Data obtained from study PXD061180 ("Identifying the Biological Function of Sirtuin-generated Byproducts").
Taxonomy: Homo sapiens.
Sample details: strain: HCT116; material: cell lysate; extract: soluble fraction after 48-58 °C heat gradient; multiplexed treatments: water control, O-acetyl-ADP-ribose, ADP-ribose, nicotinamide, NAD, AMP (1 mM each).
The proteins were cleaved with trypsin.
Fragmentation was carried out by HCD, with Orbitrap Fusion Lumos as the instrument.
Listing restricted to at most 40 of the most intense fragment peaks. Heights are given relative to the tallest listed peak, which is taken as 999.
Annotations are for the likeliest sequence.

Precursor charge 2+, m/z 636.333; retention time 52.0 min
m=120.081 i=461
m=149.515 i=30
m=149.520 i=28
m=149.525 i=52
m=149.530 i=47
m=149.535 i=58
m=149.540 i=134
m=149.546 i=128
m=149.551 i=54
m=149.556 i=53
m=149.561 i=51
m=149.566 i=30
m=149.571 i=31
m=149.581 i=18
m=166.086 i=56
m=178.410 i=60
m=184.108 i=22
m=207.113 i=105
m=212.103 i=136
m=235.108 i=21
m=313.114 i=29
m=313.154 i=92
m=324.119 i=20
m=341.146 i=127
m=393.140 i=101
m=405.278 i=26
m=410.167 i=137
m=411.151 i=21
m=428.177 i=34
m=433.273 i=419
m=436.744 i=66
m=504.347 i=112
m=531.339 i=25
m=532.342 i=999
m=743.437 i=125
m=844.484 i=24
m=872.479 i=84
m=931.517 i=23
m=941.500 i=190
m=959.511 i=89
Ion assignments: 166.086 = y1; 313.154 = y2; 433.273 = b1; 532.342 = b2; 743.437 = b4; 872.479 = b5; 959.511 = b6; 941.500 = b6-H2O; 405.278 = a1; 504.347 = a2; 844.484 = a5; 931.517 = a6; 184.108 = internal PN-CO; 207.113 = internal SF-CO; 212.103 = internal PN; 235.108 = internal SF; 341.146 = internal PNE; 428.177 = internal PNES; 120.081 = immonium F
Best candidate: (tmtpro)-QVPNESFF
Estimated confidence: confident
Mods: a TMTpro tag on the N-terminus
Molecular formula: C53[13C]7H87N11[15N]2O17
Monoisotopic mass: 1270.6518 Da
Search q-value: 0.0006
Protein's organism: Homo sapiens
Observed mass: 1270.651 Da
Specificity: one end was not made by the enzyme
Residues whose order the peaks leave open: P3-N4